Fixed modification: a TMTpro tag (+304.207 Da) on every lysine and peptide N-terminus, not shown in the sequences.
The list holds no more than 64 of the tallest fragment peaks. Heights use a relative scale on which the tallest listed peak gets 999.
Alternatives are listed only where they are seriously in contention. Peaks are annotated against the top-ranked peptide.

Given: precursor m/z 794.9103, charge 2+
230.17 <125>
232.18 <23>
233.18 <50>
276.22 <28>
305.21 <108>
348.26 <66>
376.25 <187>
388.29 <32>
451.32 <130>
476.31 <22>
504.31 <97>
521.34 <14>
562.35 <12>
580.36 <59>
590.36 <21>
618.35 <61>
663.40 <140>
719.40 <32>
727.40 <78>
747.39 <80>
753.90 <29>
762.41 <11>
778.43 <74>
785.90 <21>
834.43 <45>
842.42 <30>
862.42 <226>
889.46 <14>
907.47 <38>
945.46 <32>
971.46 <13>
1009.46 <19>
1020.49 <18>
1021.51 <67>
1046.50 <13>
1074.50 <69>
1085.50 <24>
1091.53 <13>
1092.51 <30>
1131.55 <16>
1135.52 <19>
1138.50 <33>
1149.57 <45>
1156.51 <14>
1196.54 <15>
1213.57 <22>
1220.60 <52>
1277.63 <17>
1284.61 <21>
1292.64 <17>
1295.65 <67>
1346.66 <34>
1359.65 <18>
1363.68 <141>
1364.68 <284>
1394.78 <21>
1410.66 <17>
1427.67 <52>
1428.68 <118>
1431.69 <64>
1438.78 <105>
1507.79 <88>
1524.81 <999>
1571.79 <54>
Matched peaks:
y_1 +K 451.32
y_2 +E 580.36
y_3 +M[Oxidation] 727.40
y_4 +D 842.42
y_5 +E 971.46
y_6 +N 1085.50
y_7 +Q 1213.57
b_1 +A 376.25
b_2 +Q 504.31
b_3 +N 618.35
b_4 +E 747.39
b_5 +D 862.42
b_6 +M[Oxidation] 1009.46
b_7 +E 1138.50
y_2-H2O 562.35
y_3-CH4SO 663.40
y_4-CH4SO 778.43
y_5-CH4SO 907.47
y_6-CH4SO 1021.51
y_7-CH4SO 1149.57
y_7-NH3 1196.54
b_6-CH4SO 945.46
b_7-CH4SO 1074.50
a_1 348.26
a_2 476.31
a_3 590.36
a_4 719.40
a_5 834.43
precursor-H2O²⁺ 785.90
intact tag 305.21
ID: AQNEDM[Oxidation]EK, 99%
Modified residues: oxidation on M6 | Elemental formula: C53[13C]14H111N13[15N]4O24S | Monoisotopic mass: 1587.8060 Da | Precursor error: +0.1 ppm | Bond coverage: 7 of 7 | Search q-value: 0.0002 | Order not shown by the fragments: none

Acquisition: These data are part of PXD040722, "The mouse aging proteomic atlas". Sample: Mus musculus. Sample conditions: strain: C57BL/6J; genotype: wild type; mixed in run: ages 6, 15, 24 and 30 months. Digest: trypsin. Source instrument: Orbitrap Fusion Lumos.